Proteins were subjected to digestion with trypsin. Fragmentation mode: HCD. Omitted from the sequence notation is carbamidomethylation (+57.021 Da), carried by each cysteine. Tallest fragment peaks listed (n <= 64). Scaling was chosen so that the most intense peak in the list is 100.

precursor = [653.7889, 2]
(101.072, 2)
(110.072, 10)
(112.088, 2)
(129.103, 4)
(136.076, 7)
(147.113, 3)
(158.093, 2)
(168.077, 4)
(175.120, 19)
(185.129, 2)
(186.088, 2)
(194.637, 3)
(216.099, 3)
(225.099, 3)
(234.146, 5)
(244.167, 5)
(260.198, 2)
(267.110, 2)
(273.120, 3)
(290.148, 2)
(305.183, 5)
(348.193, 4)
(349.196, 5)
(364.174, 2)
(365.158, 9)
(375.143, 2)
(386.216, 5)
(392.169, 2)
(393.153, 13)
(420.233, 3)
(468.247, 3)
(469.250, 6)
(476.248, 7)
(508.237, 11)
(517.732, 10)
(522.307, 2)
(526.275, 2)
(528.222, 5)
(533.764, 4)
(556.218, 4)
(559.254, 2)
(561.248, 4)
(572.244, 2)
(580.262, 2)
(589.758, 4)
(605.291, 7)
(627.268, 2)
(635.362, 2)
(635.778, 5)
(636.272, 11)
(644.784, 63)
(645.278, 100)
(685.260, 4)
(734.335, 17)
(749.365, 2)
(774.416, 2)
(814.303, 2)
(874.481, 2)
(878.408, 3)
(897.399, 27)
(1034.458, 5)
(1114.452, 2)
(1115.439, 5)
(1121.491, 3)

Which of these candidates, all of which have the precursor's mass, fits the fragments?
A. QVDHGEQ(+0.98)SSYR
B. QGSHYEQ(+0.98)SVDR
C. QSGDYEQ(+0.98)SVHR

Select B (QGSHYEQ(+0.98)SVDR). Matched b and y fragment ions: 2 for A, 13 for B and 6 for C.

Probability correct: 0.99
Matched peaks:
- p-NH3 2+, 645.278
- p-H2O 2+, 644.784
- y7, 897.399
- y1, 175.120
- y6, 734.335
- b4-NH3, 393.153
- y8 2+, 517.732
- H immonium, 110.072
- Y immonium, 136.076
- y5, 605.291
- y4, 476.248
- y8, 1034.458
- b10-NH3, 1115.439
- b6-NH3, 685.260
- y10 2+, 589.758
- y9 2+, 561.248
- b2-H2O, 168.077
- b5-NH3, 556.218
- b3, 273.120
- y9, 1121.491
- internal SH, 225.099
- b7-NH3, 814.303
- b4-H2O, 392.169
- b10-H2O, 1114.452
- a2, 158.093
- a1, 101.072
- b2, 186.088
- y2, 290.148
- R-NH3 immonium, 112.088